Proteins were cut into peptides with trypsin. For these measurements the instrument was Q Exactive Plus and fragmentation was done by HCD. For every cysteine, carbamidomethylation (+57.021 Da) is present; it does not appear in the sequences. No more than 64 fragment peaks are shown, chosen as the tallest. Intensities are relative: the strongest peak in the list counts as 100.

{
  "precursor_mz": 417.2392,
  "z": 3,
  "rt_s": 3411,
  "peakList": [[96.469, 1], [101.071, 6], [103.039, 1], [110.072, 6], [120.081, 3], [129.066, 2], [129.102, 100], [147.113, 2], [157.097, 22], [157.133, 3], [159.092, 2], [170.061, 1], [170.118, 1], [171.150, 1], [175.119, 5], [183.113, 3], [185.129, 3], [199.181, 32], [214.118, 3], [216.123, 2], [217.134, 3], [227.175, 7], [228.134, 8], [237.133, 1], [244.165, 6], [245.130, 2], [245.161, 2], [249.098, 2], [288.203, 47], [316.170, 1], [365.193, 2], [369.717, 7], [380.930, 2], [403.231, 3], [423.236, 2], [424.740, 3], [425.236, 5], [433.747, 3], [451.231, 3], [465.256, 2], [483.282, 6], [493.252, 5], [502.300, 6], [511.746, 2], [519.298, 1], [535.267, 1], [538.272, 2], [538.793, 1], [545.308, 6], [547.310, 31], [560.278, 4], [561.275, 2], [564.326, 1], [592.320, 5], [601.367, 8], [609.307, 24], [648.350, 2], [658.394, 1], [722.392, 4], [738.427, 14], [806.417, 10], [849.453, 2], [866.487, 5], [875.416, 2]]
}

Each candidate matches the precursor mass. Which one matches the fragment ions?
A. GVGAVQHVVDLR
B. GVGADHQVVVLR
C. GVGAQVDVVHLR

Answer: A
Matched b and y ion counts: 13 for A, 6 for B and 8 for C.

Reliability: 99%
Matched peaks:
175.119	y1
288.203	y2
403.231	y3
502.300	y4
601.367	y5
738.427	y6
369.717	y6^2
866.487	y7
433.747	y7^2
483.282	y8^2
547.310	y10^2
157.097	b2
214.118	b3
849.453	y7-NH3
424.740	y7-H2O^2
425.236	y7-NH3^2
538.793	y10-NH3^2
316.170	b7-H2O^2
129.102	a2
129.066	internal GA
228.134	internal VQ
237.133	internal HV
365.193	internal VQH
451.231	internal HVVD
101.071	immonium Q
110.072	immonium H